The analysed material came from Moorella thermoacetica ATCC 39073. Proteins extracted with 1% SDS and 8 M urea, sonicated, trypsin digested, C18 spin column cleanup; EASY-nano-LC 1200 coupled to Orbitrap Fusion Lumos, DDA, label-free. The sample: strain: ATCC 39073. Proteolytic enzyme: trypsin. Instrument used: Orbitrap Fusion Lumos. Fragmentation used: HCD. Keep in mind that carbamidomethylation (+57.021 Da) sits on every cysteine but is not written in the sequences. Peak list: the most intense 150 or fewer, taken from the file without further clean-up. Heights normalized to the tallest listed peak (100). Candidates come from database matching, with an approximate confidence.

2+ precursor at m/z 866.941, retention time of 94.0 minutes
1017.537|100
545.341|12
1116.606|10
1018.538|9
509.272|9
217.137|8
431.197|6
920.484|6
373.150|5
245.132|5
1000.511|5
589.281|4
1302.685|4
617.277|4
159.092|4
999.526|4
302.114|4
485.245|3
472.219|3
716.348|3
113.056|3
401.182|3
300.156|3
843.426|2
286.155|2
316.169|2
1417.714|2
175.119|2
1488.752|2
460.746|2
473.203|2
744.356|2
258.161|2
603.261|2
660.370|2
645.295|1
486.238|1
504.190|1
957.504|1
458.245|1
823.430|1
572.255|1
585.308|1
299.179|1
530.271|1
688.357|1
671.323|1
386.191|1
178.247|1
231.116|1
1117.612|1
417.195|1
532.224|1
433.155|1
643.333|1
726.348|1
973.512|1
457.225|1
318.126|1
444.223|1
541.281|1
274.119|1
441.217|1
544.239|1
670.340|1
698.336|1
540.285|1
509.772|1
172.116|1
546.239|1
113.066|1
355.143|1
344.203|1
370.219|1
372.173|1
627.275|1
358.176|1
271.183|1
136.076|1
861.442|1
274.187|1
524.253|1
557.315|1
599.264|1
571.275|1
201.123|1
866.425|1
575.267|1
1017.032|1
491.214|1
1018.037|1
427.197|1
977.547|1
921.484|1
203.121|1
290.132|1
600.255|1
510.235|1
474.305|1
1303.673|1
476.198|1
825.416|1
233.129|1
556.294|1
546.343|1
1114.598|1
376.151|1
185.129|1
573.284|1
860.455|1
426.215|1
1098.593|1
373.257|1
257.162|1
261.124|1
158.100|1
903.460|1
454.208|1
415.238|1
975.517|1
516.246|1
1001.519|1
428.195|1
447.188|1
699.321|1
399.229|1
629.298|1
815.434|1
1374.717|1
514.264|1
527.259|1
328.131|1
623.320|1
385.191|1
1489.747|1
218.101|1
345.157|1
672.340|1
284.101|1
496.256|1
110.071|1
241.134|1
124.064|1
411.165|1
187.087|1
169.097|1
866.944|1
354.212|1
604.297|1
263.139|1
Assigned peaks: 175.119 y1, 274.187 y2, 373.257 y3, 474.305 y4, 545.341 y5, 660.370 y6, 823.430 y7, 920.484 y8, 460.746 y8 2+, 1017.537 y9, 509.272 y9 2+, 1116.606 y10, 1302.685 y11, 1417.714 y12, 1488.752 y13, 245.132 b2, 316.169 b3, 431.197 b4, 617.277 b5, 716.348 b6, 257.162 y2-NH3, 903.460 y8-NH3, 999.526 y9-H2O, 1000.511 y9-NH3, 1098.593 y10-H2O, 599.264 b5-H2O, 698.336 b6-H2O, 217.137 a2, 589.281 a5, 866.944 precursor 2+, 185.129 internal-LA, 201.123 internal-TV, 233.129 internal-PY-CO, 258.161 internal-WV-CO, 261.124 internal-PY, 274.119 internal-DW-CO, 286.155 internal-WV, 300.156 internal-LAD, 302.114 internal-DW, 358.176 internal-PPY, 373.150 internal-ADW, 376.151 internal-PYD, 401.182 internal-DWV, 447.188 internal-PYDA, 472.219 internal-ADWV, 473.203 internal-PPYD, 486.238 internal-LADW, 544.239 internal-PPYDA, 136.076 imm(Y), 159.092 imm(W), 509.772 y9 2+ isotope, 546.343 y5 isotope, 921.484 y8 isotope, 1001.519 y9-NH3 isotope, 1018.538 y9 isotope, 1117.612 y10 isotope, 1489.747 y13 isotope
Leading candidate: MLADWVPPYDATVVR
Conf.: confident
PTMs: none
Molecular formula: C80H121N19O22S
Theoretical neutral mass: 1731.8654 Da
Intensity explained: 78%
Bond coverage: 13 of 14
Measured neutral mass: 1731.867 Da
Order not shown by the fragments: M1-L2